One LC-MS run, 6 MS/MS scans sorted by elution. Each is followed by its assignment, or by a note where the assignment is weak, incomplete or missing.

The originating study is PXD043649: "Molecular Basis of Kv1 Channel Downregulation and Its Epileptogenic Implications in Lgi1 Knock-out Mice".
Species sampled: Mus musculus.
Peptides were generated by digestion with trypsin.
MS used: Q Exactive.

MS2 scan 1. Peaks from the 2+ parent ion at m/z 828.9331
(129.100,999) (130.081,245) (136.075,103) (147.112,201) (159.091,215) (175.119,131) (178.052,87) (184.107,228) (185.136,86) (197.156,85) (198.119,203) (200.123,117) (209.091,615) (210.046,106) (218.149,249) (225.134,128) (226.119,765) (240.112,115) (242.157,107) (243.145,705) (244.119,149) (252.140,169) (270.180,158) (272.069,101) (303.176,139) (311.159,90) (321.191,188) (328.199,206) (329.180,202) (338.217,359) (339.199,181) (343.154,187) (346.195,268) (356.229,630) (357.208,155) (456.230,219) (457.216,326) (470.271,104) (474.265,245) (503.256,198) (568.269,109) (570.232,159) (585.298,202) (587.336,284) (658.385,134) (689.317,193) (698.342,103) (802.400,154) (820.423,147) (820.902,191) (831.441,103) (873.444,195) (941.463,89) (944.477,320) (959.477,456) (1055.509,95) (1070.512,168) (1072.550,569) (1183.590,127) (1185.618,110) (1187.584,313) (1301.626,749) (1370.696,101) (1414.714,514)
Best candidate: NKLNDLE(cam)DALQQAK
Estimated confidence: tentative, 40%
Runners-up: NKLNDLED(cam)ALQQAK (doubtful, 35%)
Fragment matches under the best match:
(129.100,999)(unassigned) (130.081,245)(unassigned) (136.075,103)(unassigned) (147.112,201)(y1) (159.091,215)(unassigned) (175.119,131)(unassigned) (178.052,87)(unassigned) (184.107,228)(unassigned) (185.136,86)(unassigned) (197.156,85)(unassigned) (198.119,203)(unassigned) (200.123,117)(unassigned) (209.091,615)(unassigned) (210.046,106)(unassigned) (218.149,249)(y2) (225.134,128)(b2-18) (226.119,765)(b2-17) (240.112,115)(unassigned) (242.157,107)(unassigned) (243.145,705)(b2) (244.119,149)(unassigned) (252.140,169)(unassigned) (270.180,158)(unassigned) (272.069,101)(unassigned) (303.176,139)(unassigned) (311.159,90)(unassigned) (321.191,188)(unassigned) (328.199,206)(y3-18) (329.180,202)(y3-17) (338.217,359)(b3-18) (339.199,181)(b3-17) (343.154,187)(unassigned) (346.195,268)(unassigned) (356.229,630)(b3) (357.208,155)(unassigned) (456.230,219)(unassigned) (457.216,326)(unassigned) (470.271,104)(b4) (474.265,245)(y4) (503.256,198)(unassigned) (568.269,109)(b5-17) (570.232,159)(unassigned) (585.298,202)(b5) (587.336,284)(unassigned) (658.385,134)(y6) (689.317,193)(unassigned) (698.342,103)(unassigned) (802.400,154)(unassigned) (820.423,147)(parent-17(2+)) (820.902,191)(unassigned) (831.441,103)(unassigned) (873.444,195)(unassigned) (941.463,89)(y8-18) (944.477,320)(unassigned) (959.477,456)(y8) (1055.509,95)(unassigned) (1070.512,168)(b9) (1072.550,569)(unassigned) (1183.590,127)(b10) (1185.618,110)(unassigned) (1187.584,313)(y10) (1301.626,749)(y11) (1370.696,101)(unassigned) (1414.714,514)(y12)

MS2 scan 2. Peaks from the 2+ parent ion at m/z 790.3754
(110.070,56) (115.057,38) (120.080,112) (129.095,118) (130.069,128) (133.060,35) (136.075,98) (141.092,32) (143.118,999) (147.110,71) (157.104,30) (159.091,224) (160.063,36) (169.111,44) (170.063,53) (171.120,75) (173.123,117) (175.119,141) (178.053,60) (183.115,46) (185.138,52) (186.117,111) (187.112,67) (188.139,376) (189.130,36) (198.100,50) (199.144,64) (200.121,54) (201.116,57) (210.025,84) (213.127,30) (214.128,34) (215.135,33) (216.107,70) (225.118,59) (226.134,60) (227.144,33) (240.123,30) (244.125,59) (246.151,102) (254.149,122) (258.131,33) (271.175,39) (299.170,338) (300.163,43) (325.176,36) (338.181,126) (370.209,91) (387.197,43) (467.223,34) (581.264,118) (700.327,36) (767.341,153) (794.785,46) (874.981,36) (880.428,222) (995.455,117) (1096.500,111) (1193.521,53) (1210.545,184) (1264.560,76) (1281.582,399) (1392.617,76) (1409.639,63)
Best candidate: (cam)-LQANTDLWNEYR
Estimated confidence: fairly confident, 85%
Bond coverage: 11 of 11 | From protein: EPM2A-interacting protein 1 (Epm2aip1, Q8VEH5) | Protein positions: 511-522 | Order not fixed by the main ion series: none
Fragment matches:
(110.070,56)(unassigned) (115.057,38)(unassigned) (120.080,112)(unassigned) (129.095,118)(unassigned) (130.069,128)(unassigned) (133.060,35)(unassigned) (136.075,98)(immonium Y) (141.092,32)(unassigned) (143.118,999)(a1) (147.110,71)(unassigned) (157.104,30)(unassigned) (159.091,224)(immonium W) (160.063,36)(unassigned) (169.111,44)(unassigned) (170.063,53)(unassigned) (171.120,75)(unassigned) (173.123,117)(unassigned) (175.119,141)(y1) (178.053,60)(unassigned) (183.115,46)(unassigned) (185.138,52)(unassigned) (186.117,111)(unassigned) (187.112,67)(unassigned) (188.139,376)(unassigned) (189.130,36)(unassigned) (198.100,50)(unassigned) (199.144,64)(unassigned) (200.121,54)(unassigned) (201.116,57)(unassigned) (210.025,84)(unassigned) (213.127,30)(unassigned) (214.128,34)(unassigned) (215.135,33)(unassigned) (216.107,70)(unassigned) (225.118,59)(unassigned) (226.134,60)(unassigned) (227.144,33)(unassigned) (240.123,30)(unassigned) (244.125,59)(unassigned) (246.151,102)(unassigned) (254.149,122)(unassigned) (258.131,33)(unassigned) (271.175,39)(a2) (299.170,338)(b2) (300.163,43)(unassigned) (325.176,36)(unassigned) (338.181,126)(y2) (370.209,91)(b3) (387.197,43)(unassigned) (467.223,34)(y3) (581.264,118)(y4) (700.327,36)(b6) (767.341,153)(y5) (794.785,46)(unassigned) (874.981,36)(unassigned) (880.428,222)(y6) (995.455,117)(y7) (1096.500,111)(y8) (1193.521,53)(y9-17) (1210.545,184)(y9) (1264.560,76)(y10-17) (1281.582,399)(y10) (1392.617,76)(y11-17) (1409.639,63)(y11)

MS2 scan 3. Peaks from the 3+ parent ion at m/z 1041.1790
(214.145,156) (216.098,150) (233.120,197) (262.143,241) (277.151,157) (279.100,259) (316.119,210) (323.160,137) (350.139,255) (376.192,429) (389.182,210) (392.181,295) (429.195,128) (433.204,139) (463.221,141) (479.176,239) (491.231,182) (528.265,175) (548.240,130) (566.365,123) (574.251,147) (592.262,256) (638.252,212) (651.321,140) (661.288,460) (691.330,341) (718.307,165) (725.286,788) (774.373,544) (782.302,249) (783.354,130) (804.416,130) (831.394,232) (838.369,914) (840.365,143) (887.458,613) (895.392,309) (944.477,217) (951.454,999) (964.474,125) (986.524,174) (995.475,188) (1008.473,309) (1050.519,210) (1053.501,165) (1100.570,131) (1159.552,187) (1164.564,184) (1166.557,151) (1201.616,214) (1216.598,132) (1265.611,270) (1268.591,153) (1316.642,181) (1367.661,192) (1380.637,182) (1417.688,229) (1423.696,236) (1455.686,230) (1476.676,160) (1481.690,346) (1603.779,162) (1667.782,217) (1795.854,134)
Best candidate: VLYDAEISQIH(cam)QSVTDTNVILSM(ox)DNSR
Estimated confidence: fairly confident, 90%
Bond coverage: 15 of 26 | From protein: Keratin, type II cytoskeletal 2 epidermal (KRT2, P35908) | Protein positions: 315-341 | Order not fixed by the main ion series: V1-E6, S8-I10, S13-V14, M23-D24, N25-R27
Fragment matches:
(214.145,156)(unassigned) (216.098,150)(unassigned) (233.120,197)(unassigned) (262.143,241)(unassigned) (277.151,157)(unassigned) (279.100,259)(unassigned) (316.119,210)(unassigned) (323.160,137)(unassigned) (350.139,255)(unassigned) (376.192,429)(y3) (389.182,210)(unassigned) (392.181,295)(LYD internal) (429.195,128)(DAEI internal) (433.204,139)(unassigned) (463.221,141)(LYDA internal) (479.176,239)(YDAE internal) (491.231,182)(unassigned) (528.265,175)(unassigned) (548.240,130)(unassigned) (566.365,123)(unassigned) (574.251,147)(unassigned) (592.262,256)(unassigned) (638.252,212)(y5) (651.321,140)(unassigned) (661.288,460)(y6-64) (691.330,341)(b6) (718.307,165)(unassigned) (725.286,788)(y6) (774.373,544)(y7-64) (782.302,249)(unassigned) (783.354,130)(unassigned) (804.416,130)(b7) (831.394,232)(unassigned) (838.369,914)(y7) (840.365,143)(unassigned) (887.458,613)(y8-64) (895.392,309)(unassigned) (944.477,217)(unassigned) (951.454,999)(y8) (964.474,125)(unassigned) (986.524,174)(y9-64) (995.475,188)(y17(2+)) (1008.473,309)(unassigned) (1050.519,210)(y9) (1053.501,165)(unassigned) (1100.570,131)(y10-64) (1159.552,187)(y20(2+)) (1164.564,184)(y10) (1166.557,151)(unassigned) (1201.616,214)(y11-64) (1216.598,132)(unassigned) (1265.611,270)(y11) (1268.591,153)(unassigned) (1316.642,181)(y12-64) (1367.661,192)(unassigned) (1380.637,182)(y12) (1417.688,229)(y13-64) (1423.696,236)(unassigned) (1455.686,230)(unassigned) (1476.676,160)(unassigned) (1481.690,346)(y13) (1603.779,162)(y15-64) (1667.782,217)(y15) (1795.854,134)(y16)

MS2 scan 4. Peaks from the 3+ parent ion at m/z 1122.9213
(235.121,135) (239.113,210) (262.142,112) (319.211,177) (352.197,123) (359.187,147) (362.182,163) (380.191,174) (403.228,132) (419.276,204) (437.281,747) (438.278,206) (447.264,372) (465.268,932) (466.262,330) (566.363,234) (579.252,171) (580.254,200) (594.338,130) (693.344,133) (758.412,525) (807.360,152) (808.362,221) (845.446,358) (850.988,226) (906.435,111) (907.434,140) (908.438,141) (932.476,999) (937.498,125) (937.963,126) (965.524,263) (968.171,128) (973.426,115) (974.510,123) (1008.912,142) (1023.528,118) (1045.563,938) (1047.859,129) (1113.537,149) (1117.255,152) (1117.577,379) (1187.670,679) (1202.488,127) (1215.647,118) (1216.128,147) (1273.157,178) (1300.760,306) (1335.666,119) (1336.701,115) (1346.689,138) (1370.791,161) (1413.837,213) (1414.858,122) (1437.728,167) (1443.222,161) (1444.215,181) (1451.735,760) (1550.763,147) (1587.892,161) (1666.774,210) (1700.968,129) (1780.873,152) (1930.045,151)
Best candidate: IITHPNFNGNTLDNDIMLIK(cam)LSSPATLNSR
Estimated confidence: doubtful, 25%
Runners-up: IITHPNFNGNTLDNDIM(cam)LIKLSSPATLNSR (doubtful, 15%)
Fragment matches under the best match:
(235.121,135)(unassigned) (239.113,210)(unassigned) (262.142,112)(unassigned) (319.211,177)(unassigned) (352.197,123)(ITH internal) (359.187,147)(unassigned) (362.182,163)(unassigned) (380.191,174)(unassigned) (403.228,132)(b7-18(2+)) (419.276,204)(unassigned) (437.281,747)(unassigned) (438.278,206)(unassigned) (447.264,372)(b4-18) (465.268,932)(unassigned) (466.262,330)(unassigned) (566.363,234)(unassigned) (579.252,171)(unassigned) (580.254,200)(unassigned) (594.338,130)(unassigned) (693.344,133)(unassigned) (758.412,525)(y7) (807.360,152)(unassigned) (808.362,221)(unassigned) (845.446,358)(y8) (850.988,226)(y15(2+)) (906.435,111)(unassigned) (907.434,140)(unassigned) (908.438,141)(unassigned) (932.476,999)(y9) (937.498,125)(b8) (937.963,126)(unassigned) (965.524,263)(y17(2+)) (968.171,128)(unassigned) (973.426,115)(unassigned) (974.510,123)(unassigned) (1008.912,142)(unassigned) (1023.528,118)(unassigned) (1045.563,938)(y10) (1047.859,129)(unassigned) (1113.537,149)(unassigned) (1117.255,152)(parent-17(3+)) (1117.577,379)(unassigned) (1187.670,679)(unassigned) (1202.488,127)(unassigned) (1215.647,118)(y22(2+)) (1216.128,147)(unassigned) (1273.157,178)(unassigned) (1300.760,306)(unassigned) (1335.666,119)(unassigned) (1336.701,115)(unassigned) (1346.689,138)(unassigned) (1370.791,161)(unassigned) (1413.837,213)(unassigned) (1414.858,122)(unassigned) (1437.728,167)(b13) (1443.222,161)(y26-17(2+)) (1444.215,181)(unassigned) (1451.735,760)(y26(2+)) (1550.763,147)(unassigned) (1587.892,161)(y14) (1666.774,210)(b15) (1700.968,129)(y15) (1780.873,152)(unassigned) (1930.045,151)(y17)

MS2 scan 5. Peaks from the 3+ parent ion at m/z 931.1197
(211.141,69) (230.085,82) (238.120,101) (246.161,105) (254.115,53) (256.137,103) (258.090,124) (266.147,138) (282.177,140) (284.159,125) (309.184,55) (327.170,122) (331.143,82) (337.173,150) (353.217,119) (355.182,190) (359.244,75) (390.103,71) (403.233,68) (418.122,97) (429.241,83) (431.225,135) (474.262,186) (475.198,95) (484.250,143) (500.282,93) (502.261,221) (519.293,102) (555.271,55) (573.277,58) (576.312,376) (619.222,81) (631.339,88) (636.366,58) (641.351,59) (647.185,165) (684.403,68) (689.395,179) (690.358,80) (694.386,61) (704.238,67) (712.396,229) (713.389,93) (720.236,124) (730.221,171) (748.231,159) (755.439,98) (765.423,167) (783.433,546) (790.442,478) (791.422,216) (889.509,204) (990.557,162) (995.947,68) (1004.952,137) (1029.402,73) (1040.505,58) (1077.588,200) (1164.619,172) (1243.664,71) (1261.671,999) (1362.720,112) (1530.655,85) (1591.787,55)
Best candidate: APSVFPLAPC(cam)C(cam)GD(cam)TPSSTVTLGC(cam)LVK
Estimated confidence: leaning, 75%
Fragment matches:
(211.141,69)(PL internal) (230.085,82)(unassigned) (238.120,101)(unassigned) (246.161,105)(unassigned) (254.115,53)(unassigned) (256.137,103)(unassigned) (258.090,124)(PC(cam) internal) (266.147,138)(PSV-18 internal) (282.177,140)(PLA internal) (284.159,125)(PSV internal) (309.184,55)(unassigned) (327.170,122)(unassigned) (331.143,82)(LGC(cam) internal) (337.173,150)(unassigned) (353.217,119)(unassigned) (355.182,190)(unassigned) (359.244,75)(unassigned) (390.103,71)(C(cam)GD(cam) internal) (403.233,68)(unassigned) (418.122,97)(unassigned) (429.241,83)(unassigned) (431.225,135)(PSVF internal) (474.262,186)(unassigned) (475.198,95)(unassigned) (484.250,143)(b5-18) (500.282,93)(unassigned) (502.261,221)(b5) (519.293,102)(y4) (555.271,55)(unassigned) (573.277,58)(unassigned) (576.312,376)(y5) (619.222,81)(unassigned) (631.339,88)(y12(2+)) (636.366,58)(unassigned) (641.351,59)(unassigned) (647.185,165)(PC(cam)C(cam)GD(cam) internal) (684.403,68)(a7) (689.395,179)(y6) (690.358,80)(unassigned) (694.386,61)(b7-18) (704.238,67)(unassigned) (712.396,229)(b7) (713.389,93)(unassigned) (720.236,124)(unassigned) (730.221,171)(unassigned) (748.231,159)(PC(cam)C(cam)GD(cam)T internal) (755.439,98)(a8) (765.423,167)(b8-18) (783.433,546)(b8) (790.442,478)(y7) (791.422,216)(unassigned) (889.509,204)(y8) (990.557,162)(y9) (995.947,68)(y18-18(2+)) (1004.952,137)(y18(2+)) (1029.402,73)(unassigned) (1040.505,58)(b10) (1077.588,200)(y10) (1164.619,172)(y11) (1243.664,71)(y12-18) (1261.671,999)(y12) (1362.720,112)(y13) (1530.655,85)(b14) (1591.787,55)(y15)

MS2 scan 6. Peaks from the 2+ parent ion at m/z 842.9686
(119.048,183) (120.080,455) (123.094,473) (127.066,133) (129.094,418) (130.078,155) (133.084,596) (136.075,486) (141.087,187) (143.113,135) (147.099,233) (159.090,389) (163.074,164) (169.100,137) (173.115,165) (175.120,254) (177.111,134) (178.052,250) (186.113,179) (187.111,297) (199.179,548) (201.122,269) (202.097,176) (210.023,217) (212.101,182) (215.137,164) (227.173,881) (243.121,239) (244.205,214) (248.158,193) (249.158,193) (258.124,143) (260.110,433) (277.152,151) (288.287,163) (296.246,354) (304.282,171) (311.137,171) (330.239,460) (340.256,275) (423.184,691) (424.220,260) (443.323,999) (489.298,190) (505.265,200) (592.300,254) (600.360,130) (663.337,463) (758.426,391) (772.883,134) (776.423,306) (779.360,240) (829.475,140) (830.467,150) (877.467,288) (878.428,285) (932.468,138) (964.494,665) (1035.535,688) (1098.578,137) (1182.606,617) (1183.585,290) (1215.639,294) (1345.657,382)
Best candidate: LLIYFASTLASGVSSR
Estimated confidence: leaning, 75%
Fragment matches:
(119.048,183)(unassigned) (120.080,455)(immonium F) (123.094,473)(unassigned) (127.066,133)(unassigned) (129.094,418)(unassigned) (130.078,155)(unassigned) (133.084,596)(unassigned) (136.075,486)(immonium Y) (141.087,187)(unassigned) (143.113,135)(unassigned) (147.099,233)(unassigned) (159.090,389)(unassigned) (163.074,164)(unassigned) (169.100,137)(unassigned) (173.115,165)(unassigned) (175.120,254)(y1) (177.111,134)(unassigned) (178.052,250)(unassigned) (186.113,179)(unassigned) (187.111,297)(unassigned) (199.179,548)(a2) (201.122,269)(unassigned) (202.097,176)(unassigned) (210.023,217)(unassigned) (212.101,182)(unassigned) (215.137,164)(unassigned) (227.173,881)(b2) (243.121,239)(unassigned) (244.205,214)(unassigned) (248.158,193)(unassigned) (249.158,193)(unassigned) (258.124,143)(unassigned) (260.110,433)(unassigned) (277.152,151)(unassigned) (288.287,163)(unassigned) (296.246,354)(unassigned) (304.282,171)(unassigned) (311.137,171)(unassigned) (330.239,460)(unassigned) (340.256,275)(b3) (423.184,691)(unassigned) (424.220,260)(IYF internal) (443.323,999)(unassigned) (489.298,190)(unassigned) (505.265,200)(y5) (592.300,254)(y6) (600.360,130)(unassigned) (663.337,463)(y7) (758.426,391)(unassigned) (772.883,134)(unassigned) (776.423,306)(y8) (779.360,240)(unassigned) (829.475,140)(unassigned) (830.467,150)(unassigned) (877.467,288)(y9) (878.428,285)(unassigned) (932.468,138)(unassigned) (964.494,665)(y10) (1035.535,688)(y11) (1098.578,137)(unassigned) (1182.606,617)(y12) (1183.585,290)(unassigned) (1215.639,294)(unassigned) (1345.657,382)(y13)